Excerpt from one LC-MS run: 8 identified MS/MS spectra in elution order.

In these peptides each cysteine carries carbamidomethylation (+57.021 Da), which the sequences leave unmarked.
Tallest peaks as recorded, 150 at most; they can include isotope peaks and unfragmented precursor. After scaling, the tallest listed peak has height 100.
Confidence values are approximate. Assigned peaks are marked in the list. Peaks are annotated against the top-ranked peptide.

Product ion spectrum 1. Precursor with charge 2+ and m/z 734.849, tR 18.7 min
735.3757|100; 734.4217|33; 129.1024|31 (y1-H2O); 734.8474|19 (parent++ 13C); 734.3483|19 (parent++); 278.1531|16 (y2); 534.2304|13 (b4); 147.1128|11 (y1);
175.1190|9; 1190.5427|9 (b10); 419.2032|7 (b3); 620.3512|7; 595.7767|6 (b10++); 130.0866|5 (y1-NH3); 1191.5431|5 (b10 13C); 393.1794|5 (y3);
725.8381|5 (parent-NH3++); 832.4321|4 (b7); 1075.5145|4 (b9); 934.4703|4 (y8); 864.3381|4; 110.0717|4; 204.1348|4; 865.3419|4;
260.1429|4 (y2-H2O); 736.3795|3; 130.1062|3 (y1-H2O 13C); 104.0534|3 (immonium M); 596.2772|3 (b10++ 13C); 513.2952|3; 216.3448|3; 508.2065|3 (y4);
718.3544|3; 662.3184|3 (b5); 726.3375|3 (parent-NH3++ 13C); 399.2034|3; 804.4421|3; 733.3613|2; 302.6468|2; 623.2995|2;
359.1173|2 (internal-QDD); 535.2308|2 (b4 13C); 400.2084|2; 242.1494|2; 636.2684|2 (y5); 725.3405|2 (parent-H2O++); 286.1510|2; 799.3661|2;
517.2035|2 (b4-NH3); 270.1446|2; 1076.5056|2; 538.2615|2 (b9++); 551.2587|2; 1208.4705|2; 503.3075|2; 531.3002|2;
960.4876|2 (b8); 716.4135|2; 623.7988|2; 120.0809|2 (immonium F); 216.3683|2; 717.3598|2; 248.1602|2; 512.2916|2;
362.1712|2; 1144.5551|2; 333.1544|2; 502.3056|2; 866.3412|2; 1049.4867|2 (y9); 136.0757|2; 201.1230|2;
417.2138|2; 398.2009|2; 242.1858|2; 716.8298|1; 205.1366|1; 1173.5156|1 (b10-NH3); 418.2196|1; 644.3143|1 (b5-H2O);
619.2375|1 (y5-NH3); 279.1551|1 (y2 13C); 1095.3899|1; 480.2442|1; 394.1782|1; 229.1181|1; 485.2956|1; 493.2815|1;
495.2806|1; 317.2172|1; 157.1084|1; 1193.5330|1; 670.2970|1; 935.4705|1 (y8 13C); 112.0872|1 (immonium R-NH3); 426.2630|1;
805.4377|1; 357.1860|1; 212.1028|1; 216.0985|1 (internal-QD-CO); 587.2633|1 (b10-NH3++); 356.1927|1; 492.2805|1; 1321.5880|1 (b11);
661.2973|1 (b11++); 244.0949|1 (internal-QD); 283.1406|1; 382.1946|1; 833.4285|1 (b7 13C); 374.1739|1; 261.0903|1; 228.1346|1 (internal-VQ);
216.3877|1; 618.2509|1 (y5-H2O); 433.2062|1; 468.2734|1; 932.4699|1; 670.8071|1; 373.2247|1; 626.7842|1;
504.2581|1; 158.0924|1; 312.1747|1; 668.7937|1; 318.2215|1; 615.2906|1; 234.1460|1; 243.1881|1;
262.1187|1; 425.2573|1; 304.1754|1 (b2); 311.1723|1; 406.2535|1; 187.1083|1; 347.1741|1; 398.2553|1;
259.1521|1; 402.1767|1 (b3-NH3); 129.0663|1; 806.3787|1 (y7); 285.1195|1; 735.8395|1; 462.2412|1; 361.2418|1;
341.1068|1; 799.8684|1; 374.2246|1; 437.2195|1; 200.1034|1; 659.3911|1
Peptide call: RFDDKAVQDDMK isolated at M+1 (confidence 99%)

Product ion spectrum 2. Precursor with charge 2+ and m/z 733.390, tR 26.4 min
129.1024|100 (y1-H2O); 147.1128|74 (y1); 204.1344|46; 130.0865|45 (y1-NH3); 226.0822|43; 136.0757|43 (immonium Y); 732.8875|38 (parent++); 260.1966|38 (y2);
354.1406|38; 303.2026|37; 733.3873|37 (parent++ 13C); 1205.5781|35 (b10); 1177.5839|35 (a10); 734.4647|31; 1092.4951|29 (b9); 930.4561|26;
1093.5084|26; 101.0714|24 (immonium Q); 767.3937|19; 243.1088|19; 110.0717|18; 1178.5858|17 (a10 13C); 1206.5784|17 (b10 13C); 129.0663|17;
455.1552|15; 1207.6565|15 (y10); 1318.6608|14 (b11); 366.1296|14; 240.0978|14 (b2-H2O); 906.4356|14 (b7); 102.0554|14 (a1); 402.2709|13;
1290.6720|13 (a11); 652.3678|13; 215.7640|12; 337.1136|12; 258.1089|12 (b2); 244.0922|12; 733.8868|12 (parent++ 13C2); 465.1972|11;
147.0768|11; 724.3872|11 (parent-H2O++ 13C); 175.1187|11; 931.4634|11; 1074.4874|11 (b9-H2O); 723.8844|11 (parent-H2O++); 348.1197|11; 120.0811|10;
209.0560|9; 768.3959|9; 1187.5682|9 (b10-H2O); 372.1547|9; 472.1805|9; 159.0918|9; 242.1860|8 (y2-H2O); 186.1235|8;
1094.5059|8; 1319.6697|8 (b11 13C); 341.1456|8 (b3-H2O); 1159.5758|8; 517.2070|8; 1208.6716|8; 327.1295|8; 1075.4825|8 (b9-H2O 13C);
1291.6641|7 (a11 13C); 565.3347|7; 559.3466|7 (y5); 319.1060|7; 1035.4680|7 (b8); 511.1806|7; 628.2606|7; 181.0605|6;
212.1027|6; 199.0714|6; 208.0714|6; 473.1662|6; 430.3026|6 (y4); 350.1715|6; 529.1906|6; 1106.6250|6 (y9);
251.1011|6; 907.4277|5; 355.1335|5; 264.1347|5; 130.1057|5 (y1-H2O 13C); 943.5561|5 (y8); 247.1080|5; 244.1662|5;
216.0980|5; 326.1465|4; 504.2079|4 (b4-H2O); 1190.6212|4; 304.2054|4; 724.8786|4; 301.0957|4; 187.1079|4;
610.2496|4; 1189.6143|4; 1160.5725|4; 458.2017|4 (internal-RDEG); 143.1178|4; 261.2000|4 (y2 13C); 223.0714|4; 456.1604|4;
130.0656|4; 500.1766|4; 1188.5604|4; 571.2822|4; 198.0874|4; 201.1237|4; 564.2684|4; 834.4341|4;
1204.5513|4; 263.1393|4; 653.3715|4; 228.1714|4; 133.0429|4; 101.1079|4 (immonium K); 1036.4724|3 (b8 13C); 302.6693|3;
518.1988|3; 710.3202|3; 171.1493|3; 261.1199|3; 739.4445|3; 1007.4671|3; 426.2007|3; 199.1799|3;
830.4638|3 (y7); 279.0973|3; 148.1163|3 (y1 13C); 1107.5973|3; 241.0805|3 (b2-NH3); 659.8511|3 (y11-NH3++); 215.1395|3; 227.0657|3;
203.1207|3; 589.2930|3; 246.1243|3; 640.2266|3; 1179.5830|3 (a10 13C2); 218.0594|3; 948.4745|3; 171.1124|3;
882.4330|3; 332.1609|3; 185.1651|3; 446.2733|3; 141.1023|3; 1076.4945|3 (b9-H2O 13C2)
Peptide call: EQTYLRDEGILK isolated at M+1 (confidence 99%)

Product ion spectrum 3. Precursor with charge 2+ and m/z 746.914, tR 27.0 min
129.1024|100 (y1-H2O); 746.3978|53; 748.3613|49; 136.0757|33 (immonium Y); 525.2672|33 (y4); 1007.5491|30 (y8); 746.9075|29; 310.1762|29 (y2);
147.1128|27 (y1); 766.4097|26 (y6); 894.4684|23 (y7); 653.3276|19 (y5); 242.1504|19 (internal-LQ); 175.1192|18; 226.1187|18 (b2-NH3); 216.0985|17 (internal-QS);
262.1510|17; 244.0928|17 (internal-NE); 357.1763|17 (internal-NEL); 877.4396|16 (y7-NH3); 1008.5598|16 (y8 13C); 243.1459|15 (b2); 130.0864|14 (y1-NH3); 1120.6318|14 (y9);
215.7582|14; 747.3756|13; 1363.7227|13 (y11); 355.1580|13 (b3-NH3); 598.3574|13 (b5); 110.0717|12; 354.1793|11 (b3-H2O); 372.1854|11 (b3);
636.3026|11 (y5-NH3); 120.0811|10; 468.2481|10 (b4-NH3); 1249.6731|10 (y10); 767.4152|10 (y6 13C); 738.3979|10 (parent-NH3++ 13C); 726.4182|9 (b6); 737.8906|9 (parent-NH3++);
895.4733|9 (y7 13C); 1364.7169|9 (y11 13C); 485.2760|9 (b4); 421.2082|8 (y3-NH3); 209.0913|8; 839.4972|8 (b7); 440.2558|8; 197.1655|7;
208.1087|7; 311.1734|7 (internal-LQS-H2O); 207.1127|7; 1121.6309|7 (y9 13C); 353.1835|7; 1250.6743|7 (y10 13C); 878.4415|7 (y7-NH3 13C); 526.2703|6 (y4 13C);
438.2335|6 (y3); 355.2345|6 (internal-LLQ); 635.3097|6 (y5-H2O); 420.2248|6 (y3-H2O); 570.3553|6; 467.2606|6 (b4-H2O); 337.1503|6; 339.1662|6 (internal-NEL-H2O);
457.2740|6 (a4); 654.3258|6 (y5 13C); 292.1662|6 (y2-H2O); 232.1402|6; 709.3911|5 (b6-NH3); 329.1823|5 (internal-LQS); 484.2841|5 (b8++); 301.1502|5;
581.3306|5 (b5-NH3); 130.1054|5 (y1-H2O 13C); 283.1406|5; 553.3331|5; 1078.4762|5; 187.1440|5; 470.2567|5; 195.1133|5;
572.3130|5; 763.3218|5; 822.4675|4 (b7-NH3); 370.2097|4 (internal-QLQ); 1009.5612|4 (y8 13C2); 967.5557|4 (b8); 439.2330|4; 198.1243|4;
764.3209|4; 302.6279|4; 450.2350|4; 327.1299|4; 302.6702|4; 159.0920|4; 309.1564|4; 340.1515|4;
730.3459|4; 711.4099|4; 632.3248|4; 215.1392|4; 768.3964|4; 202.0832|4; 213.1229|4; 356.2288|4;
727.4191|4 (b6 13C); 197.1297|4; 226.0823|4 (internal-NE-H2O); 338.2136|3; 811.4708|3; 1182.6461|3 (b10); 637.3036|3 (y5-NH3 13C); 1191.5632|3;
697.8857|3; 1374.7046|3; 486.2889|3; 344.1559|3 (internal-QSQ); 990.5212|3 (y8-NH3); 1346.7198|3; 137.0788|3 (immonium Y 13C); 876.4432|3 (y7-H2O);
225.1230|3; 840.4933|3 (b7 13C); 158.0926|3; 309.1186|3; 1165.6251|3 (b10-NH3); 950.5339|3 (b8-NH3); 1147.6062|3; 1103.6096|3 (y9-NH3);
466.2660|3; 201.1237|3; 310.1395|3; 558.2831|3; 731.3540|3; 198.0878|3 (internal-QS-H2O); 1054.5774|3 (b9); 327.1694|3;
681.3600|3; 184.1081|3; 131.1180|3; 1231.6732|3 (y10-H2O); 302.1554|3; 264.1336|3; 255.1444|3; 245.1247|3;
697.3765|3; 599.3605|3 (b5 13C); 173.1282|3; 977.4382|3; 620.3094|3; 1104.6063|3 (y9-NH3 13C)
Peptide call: KNELLQLQSQYK isolated at M+1 (confidence 99%)

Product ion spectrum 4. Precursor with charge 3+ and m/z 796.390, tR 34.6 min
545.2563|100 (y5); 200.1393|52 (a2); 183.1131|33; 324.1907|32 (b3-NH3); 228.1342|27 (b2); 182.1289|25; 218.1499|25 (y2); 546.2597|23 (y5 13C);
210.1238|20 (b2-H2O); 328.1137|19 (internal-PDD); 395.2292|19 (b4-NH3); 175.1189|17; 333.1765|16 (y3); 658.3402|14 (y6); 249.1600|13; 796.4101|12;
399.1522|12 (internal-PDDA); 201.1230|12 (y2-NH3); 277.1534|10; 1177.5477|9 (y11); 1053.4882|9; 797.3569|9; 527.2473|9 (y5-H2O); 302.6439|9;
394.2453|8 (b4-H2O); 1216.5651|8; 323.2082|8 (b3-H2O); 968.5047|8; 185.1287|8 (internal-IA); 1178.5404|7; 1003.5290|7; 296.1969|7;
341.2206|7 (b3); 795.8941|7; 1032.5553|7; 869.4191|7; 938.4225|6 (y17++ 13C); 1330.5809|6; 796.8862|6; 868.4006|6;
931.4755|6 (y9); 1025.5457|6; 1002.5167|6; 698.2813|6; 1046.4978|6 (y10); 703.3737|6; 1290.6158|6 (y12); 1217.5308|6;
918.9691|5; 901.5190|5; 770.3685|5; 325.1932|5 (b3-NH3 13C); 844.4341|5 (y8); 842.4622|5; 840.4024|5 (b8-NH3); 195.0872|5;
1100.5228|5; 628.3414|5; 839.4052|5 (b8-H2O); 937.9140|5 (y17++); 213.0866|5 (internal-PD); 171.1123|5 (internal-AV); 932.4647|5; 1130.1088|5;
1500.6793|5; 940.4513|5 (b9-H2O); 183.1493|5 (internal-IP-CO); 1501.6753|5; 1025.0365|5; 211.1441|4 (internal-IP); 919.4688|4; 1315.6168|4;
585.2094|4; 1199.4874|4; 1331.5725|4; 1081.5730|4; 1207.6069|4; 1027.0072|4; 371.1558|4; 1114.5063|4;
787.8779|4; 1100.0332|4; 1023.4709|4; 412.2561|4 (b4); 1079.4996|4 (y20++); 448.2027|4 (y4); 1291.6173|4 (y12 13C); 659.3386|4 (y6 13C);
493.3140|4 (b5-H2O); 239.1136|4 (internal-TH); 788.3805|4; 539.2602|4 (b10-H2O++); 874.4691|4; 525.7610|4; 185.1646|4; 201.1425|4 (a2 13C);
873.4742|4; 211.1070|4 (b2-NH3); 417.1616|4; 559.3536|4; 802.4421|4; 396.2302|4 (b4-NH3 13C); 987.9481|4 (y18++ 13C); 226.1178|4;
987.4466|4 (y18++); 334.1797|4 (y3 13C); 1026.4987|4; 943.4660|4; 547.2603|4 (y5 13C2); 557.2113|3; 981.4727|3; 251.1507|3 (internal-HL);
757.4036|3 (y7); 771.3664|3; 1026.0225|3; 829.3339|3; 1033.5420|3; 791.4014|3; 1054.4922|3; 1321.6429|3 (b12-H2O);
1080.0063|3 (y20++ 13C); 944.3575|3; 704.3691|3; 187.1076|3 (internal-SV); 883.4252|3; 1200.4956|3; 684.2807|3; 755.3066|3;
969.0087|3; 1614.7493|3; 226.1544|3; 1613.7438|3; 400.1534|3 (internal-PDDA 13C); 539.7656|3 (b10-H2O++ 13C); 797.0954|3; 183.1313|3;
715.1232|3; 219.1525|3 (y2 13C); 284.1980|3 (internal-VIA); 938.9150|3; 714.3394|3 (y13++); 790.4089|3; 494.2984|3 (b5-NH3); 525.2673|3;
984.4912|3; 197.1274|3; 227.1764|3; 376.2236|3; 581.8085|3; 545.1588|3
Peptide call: QVIAVACDTHLMDSSVIPDDAK isolated at M+2 (confidence 99%)

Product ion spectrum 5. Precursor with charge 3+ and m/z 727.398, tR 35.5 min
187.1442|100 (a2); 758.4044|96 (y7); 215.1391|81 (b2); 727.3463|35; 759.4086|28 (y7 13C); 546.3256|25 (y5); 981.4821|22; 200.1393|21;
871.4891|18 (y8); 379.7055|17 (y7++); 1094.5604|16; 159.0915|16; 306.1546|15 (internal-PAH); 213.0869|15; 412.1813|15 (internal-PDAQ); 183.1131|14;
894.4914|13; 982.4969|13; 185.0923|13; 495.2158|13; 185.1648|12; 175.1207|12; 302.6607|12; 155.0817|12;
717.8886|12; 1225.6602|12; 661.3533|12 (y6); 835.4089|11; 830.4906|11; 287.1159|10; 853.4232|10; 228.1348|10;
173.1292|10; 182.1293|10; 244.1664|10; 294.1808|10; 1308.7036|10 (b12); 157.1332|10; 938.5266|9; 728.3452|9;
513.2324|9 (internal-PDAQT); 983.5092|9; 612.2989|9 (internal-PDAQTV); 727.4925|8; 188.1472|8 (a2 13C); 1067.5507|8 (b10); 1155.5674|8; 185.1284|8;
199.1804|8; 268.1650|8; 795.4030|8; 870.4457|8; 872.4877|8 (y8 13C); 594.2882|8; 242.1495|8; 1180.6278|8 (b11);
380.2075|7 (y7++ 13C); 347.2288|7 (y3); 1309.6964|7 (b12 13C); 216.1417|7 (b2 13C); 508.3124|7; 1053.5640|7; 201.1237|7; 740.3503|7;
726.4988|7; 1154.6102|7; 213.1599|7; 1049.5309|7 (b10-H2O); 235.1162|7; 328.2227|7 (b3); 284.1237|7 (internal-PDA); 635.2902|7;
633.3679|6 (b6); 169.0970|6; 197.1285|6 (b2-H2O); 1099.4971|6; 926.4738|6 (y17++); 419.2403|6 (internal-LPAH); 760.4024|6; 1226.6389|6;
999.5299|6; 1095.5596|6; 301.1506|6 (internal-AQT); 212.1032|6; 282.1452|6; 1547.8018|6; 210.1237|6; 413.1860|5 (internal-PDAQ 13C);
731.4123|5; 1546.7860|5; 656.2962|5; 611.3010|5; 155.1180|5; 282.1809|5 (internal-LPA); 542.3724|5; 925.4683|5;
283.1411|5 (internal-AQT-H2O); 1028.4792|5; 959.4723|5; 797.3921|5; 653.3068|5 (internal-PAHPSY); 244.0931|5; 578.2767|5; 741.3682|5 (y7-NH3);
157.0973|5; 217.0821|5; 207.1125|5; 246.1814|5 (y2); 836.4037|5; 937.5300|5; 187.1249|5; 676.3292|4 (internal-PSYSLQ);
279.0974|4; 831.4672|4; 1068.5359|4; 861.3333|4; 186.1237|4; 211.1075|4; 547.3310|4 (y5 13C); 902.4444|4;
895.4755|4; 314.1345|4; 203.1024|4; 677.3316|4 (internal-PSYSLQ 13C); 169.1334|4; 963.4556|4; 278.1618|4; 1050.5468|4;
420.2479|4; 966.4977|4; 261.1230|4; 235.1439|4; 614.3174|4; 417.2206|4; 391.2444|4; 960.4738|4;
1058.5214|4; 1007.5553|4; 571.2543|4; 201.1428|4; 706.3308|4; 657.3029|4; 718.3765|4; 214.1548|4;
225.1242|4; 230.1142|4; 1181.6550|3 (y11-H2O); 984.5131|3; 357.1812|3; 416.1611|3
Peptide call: TLLPAHPSYSLQLPDAQTVK isolated at M+1 (confidence 99%)

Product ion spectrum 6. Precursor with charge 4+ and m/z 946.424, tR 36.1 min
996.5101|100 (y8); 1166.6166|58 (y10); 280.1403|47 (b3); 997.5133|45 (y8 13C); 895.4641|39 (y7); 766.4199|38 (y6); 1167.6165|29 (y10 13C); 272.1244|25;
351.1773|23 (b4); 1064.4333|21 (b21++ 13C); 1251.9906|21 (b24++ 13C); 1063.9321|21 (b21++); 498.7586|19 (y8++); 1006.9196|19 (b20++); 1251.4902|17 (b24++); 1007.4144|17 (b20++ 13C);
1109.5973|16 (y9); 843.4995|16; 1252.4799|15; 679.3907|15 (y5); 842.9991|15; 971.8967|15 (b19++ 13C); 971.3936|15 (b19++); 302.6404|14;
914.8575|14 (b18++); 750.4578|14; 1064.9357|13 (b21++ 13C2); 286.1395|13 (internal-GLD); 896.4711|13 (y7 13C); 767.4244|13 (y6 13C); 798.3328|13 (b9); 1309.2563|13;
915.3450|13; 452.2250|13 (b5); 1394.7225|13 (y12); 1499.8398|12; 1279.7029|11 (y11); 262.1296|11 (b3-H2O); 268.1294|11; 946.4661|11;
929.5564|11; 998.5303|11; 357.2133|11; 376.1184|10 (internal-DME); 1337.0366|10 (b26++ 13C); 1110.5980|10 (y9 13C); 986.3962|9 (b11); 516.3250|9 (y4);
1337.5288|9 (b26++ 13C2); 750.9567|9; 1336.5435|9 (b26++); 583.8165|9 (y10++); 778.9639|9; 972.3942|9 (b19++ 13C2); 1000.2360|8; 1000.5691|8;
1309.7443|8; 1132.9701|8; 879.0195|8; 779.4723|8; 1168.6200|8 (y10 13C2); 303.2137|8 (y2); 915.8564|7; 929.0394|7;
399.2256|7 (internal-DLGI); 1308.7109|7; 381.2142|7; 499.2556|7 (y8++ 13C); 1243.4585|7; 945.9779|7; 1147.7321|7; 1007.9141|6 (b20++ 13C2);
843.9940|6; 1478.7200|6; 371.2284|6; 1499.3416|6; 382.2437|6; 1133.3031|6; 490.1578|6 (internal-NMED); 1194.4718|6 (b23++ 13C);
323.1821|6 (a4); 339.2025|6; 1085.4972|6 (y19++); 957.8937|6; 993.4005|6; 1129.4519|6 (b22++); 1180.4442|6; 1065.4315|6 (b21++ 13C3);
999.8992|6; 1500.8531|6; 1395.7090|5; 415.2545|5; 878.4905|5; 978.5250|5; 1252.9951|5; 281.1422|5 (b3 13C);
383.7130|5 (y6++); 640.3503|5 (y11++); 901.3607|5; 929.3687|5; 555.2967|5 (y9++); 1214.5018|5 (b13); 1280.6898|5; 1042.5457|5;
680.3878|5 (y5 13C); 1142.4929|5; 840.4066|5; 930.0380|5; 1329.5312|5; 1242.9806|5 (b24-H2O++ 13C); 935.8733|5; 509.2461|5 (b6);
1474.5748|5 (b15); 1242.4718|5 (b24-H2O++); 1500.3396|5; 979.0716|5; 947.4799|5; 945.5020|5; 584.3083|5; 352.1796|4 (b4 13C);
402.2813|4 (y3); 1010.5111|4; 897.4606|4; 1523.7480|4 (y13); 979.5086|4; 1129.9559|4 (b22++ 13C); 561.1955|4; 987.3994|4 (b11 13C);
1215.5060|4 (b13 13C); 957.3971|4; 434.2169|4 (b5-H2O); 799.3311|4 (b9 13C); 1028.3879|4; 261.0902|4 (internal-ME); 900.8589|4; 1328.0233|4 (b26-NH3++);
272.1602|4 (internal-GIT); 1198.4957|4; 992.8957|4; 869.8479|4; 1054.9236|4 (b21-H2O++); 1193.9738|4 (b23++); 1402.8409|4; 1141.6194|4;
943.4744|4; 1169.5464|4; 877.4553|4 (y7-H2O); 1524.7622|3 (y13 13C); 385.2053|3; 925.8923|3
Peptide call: AAHATGSSDMGLDMEHGCIANMEDLGITESYNVKR isolated at M+2 (confidence 99%)

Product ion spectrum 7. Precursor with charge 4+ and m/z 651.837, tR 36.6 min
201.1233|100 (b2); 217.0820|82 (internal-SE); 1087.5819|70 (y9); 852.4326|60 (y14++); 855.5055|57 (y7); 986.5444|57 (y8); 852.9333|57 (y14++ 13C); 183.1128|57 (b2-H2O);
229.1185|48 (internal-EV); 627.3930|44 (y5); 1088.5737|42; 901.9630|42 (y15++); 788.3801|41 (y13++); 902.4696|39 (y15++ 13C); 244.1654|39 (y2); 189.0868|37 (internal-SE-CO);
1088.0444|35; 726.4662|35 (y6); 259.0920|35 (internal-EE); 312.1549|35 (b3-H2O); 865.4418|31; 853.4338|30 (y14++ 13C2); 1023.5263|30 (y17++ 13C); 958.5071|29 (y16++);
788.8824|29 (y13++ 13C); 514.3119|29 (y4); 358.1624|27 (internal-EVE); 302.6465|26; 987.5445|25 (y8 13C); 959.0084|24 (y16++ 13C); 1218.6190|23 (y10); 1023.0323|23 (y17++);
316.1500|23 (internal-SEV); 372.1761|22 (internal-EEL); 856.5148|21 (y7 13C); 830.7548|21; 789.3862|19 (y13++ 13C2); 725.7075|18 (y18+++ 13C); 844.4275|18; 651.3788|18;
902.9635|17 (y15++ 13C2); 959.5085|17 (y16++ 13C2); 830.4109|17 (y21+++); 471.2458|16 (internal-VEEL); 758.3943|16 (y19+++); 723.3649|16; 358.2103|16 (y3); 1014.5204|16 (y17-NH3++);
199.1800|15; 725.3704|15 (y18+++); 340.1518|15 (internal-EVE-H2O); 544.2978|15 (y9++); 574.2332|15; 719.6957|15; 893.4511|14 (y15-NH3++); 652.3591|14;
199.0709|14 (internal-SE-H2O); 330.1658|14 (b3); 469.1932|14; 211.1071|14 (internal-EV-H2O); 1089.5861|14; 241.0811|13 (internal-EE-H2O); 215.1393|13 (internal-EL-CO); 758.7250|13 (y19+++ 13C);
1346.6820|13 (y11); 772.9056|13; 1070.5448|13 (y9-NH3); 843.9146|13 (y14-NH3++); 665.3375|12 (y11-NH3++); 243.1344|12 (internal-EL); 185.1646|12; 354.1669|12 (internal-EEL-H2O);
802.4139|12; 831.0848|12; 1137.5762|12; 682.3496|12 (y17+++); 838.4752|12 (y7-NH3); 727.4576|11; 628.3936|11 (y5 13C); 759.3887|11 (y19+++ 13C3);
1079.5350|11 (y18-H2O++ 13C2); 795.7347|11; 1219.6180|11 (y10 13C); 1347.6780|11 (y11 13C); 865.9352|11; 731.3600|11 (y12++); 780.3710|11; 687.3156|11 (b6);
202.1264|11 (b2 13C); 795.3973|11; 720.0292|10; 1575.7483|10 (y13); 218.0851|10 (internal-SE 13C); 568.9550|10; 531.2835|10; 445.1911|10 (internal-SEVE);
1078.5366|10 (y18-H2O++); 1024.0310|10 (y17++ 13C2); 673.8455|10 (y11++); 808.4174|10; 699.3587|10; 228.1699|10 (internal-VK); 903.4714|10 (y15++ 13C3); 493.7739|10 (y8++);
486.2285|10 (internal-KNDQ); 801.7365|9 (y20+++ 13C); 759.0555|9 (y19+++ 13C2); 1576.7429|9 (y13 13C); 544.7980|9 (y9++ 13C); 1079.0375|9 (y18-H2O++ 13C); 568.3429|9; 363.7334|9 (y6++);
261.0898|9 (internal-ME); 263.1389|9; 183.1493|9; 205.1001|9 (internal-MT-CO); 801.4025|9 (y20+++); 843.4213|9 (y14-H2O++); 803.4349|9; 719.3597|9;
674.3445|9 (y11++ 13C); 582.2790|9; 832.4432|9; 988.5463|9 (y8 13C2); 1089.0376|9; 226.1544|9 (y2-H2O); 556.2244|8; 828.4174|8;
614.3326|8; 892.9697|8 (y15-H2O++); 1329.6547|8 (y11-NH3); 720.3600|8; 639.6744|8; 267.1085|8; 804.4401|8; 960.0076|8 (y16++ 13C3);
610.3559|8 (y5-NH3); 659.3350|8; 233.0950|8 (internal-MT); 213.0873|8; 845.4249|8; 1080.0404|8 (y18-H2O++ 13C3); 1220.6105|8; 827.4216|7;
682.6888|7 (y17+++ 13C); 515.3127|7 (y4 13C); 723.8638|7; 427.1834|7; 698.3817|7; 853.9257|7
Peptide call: LSEVEELVKNDQMTMEVIRNPK isolated at M+2 (confidence 99%)

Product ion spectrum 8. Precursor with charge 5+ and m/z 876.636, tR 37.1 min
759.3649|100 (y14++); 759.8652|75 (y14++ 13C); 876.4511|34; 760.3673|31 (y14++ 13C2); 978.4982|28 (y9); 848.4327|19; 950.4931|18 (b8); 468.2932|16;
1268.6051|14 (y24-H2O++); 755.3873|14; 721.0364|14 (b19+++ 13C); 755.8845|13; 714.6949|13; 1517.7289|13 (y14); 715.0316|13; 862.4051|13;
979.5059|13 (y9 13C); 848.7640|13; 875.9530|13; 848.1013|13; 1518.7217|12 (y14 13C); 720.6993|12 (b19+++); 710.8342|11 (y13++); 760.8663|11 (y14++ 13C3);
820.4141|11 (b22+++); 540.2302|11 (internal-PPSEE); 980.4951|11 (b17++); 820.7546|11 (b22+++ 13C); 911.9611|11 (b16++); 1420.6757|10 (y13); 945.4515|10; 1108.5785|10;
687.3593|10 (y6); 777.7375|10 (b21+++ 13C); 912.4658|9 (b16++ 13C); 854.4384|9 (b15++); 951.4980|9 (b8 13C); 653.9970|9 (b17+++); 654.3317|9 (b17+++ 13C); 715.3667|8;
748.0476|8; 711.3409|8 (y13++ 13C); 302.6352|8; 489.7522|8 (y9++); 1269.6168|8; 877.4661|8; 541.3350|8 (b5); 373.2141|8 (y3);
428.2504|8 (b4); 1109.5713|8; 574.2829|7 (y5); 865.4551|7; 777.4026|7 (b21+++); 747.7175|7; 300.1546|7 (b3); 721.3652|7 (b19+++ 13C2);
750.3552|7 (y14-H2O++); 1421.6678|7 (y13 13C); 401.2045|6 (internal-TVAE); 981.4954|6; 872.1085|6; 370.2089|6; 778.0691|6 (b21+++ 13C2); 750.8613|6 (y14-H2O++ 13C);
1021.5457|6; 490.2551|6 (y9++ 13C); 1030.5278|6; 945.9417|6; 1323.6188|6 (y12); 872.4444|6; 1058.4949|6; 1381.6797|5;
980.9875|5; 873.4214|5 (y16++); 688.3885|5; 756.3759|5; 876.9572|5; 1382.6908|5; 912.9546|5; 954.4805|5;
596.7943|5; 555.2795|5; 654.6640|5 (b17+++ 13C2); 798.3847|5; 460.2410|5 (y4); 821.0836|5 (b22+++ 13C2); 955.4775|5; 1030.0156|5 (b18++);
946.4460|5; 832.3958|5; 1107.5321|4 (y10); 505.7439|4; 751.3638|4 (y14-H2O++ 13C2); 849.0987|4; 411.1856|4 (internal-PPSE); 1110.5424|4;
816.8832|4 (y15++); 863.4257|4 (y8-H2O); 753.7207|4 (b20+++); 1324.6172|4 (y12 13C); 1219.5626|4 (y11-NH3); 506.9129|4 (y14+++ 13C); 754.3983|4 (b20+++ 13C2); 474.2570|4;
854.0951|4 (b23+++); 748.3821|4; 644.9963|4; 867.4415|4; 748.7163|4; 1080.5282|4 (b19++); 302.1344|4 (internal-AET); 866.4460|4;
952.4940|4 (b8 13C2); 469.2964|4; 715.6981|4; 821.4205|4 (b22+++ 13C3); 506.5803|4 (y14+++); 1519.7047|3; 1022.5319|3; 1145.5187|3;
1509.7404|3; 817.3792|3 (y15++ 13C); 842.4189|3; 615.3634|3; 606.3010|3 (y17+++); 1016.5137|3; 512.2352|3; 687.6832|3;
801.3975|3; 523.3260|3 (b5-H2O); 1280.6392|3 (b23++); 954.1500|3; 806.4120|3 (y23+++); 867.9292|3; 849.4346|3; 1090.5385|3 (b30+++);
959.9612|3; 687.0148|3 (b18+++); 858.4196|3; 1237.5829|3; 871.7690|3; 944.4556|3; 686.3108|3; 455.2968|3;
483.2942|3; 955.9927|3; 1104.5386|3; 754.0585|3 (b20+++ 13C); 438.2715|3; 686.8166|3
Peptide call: IADKLFFDVRPGSNFDHVTVAETAIDPPSEEPGHINSPEK isolated at M+3 (confidence 99%)

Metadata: Taxon: Echinococcus multilocularis. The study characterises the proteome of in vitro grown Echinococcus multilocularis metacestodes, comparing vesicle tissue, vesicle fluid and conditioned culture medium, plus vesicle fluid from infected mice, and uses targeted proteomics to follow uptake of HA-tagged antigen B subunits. Vesicle tissue lysed in 8 M urea, reduced, alkylated, short SDS-PAGE, lane cut into five slices, in-gel trypsin digestion; nanoLC C18 40-min gradient on Q Exactive, data-dependent top-10 label-free acquisition. Protease used: trypsin. Which fragmentation method? HCD.